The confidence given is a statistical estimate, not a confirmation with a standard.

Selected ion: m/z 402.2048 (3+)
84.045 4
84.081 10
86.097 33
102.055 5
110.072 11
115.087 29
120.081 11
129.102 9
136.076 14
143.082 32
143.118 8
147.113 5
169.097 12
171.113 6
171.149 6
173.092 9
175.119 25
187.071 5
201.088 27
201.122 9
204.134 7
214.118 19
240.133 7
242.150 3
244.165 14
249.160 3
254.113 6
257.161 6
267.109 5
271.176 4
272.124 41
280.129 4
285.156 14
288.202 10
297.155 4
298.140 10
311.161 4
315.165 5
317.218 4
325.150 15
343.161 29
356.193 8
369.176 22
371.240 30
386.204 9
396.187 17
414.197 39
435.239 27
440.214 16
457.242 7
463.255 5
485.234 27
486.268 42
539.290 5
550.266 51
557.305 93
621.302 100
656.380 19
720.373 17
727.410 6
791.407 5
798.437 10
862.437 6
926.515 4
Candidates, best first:
  AAAEAAVADM(ox)LR, probability 0.99
Mods: oxidation on M10; Share of listed intensity explained: 75%; From protein: fructose-2,6-bisphosphate 2-phosphatase (SMACR_08713, A0A8S8ZIY7); Protein positions: 81-92; Stretches of unproven order: none
Assignments:
84.045 4 imm E-H2O
84.081 10 n/a
86.097 33 imm L/I
102.055 5 imm E
110.072 11 n/a
115.087 29 a2
120.081 11 n/a
129.102 9 n/a
136.076 14 n/a
143.082 32 b2
143.118 8 int. AV-CO
147.113 5 n/a
169.097 12 n/a
171.113 6 int. AV
171.149 6 n/a
173.092 9 int. AE-CO
175.119 25 y1
187.071 5 int. AD
201.088 27 int. AE
201.122 9 n/a
204.134 7 n/a
214.118 19 b3
240.133 7 n/a
242.150 3 int. AAV
244.165 14 n/a
249.160 3 n/a
254.113 6 int. AAE-H2O
257.161 6 n/a
267.109 5 n/a
271.176 4 y2-NH3
272.124 41 int. AAE
280.129 4 n/a
285.156 14 n/a
288.202 10 y2
297.155 4 n/a
298.140 10 n/a
311.161 4 n/a
315.165 5 a4
317.218 4 n/a
325.150 15 b4-H2O
343.161 29 b4
356.193 8 n/a
369.176 22 n/a
371.240 30 y3-CH4SO
386.204 9 a5
396.187 17 b5-H2O
414.197 39 b5
435.239 27 y3
440.214 16 n/a
457.242 7 a6
463.255 5 n/a
485.234 27 b6
486.268 42 y4-CH4SO
539.290 5 n/a
550.266 51 y4
557.305 93 y5-CH4SO
621.302 100 y5
656.380 19 n/a
720.373 17 y6
727.410 6 y7-CH4SO
791.407 5 y7
798.437 10 n/a
862.437 6 y8
926.515 4 n/a

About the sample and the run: Sample source (organism): Sordaria macrospora. Conditions of this sample: strain: R19027 (wild type); genotype: wild type; genome: PRJNA391581; material: mycelium; time: 7 days; medium: BMM liquid medium; method: trypsin digestion, pH 8. The proteins were cleaved with trypsin.